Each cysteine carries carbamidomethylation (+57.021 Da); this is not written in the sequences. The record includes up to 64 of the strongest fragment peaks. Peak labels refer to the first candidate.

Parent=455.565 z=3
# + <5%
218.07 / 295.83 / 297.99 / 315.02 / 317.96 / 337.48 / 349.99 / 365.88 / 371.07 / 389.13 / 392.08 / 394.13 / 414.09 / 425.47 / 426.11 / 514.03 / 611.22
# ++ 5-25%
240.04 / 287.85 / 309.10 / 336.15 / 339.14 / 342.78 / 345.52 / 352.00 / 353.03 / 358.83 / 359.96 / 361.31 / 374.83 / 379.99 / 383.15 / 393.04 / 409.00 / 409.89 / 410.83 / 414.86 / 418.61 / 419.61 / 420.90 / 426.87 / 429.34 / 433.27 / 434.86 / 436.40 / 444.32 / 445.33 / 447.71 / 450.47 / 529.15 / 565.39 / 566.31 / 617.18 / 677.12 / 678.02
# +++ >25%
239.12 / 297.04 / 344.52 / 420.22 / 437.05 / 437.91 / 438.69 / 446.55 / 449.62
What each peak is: none
Putative peptide: unknown
Measured neutral mass: 1363.673 Da

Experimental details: Digestion was done with trypsin. Which fragmentation method? CID. Fragment masses are of low resolution, good to about 0.5 m/z.